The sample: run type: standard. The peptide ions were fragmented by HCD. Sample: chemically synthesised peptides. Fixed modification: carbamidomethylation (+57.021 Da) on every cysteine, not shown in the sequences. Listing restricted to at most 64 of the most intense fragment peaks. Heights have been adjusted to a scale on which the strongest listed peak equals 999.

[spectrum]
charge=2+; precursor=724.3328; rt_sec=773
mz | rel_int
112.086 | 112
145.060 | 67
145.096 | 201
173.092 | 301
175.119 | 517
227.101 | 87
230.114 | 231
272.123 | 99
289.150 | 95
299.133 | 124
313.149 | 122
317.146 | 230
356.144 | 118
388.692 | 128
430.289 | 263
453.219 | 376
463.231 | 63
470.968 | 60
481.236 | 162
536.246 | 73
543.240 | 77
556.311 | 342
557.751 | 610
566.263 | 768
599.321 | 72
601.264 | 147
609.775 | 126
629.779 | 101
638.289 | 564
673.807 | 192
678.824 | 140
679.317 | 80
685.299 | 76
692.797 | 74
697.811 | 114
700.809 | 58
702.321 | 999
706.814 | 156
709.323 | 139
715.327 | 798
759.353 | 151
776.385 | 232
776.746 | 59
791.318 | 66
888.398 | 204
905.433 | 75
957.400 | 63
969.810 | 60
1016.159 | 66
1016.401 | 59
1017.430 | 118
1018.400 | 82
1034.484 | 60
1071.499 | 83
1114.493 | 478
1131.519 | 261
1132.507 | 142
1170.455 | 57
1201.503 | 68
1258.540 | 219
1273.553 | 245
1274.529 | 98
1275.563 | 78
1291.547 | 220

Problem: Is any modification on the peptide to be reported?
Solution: None to report.

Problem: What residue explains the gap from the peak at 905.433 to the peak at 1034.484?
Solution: The residue matching the gap of 129.051 is glutamate (E), residue mass 129.043.

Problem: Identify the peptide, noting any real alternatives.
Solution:
#1 TAGSPEECGEVRR	firm, 99%

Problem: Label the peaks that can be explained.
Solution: immonium R-NH3 = 112.086, int. GS = 145.060, a2 = 145.096, b2 = 173.092, y1 = 175.119, int. PE = 227.101, b3 = 230.114, a4 = 289.150, b4-H2O = 299.133, int. AGSP = 313.149, b4 = 317.146, int. PEE = 356.144, y6++ = 388.692, y3 = 430.289, y7++ = 453.219, b6 = 543.240, y9-NH3++ = 557.751, y9++ = 566.263, y5-NH3 = 599.321, y10-NH3++ = 601.264, y10++ = 609.775, y11-NH3++ = 629.779, y11++ = 638.289, y12++ = 673.807, parent-H2O++ = 715.327, y6-NH3 = 759.353, y6 = 776.385, y7-NH3 = 888.398, y7 = 905.433, y8-NH3 = 1017.430, y8 = 1034.484, y9-NH3 = 1114.493, y9 = 1131.519, y11-NH3 = 1258.540, b12 = 1273.553, y11 = 1275.563

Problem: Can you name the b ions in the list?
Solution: b2, b3, b4, b6 and b12.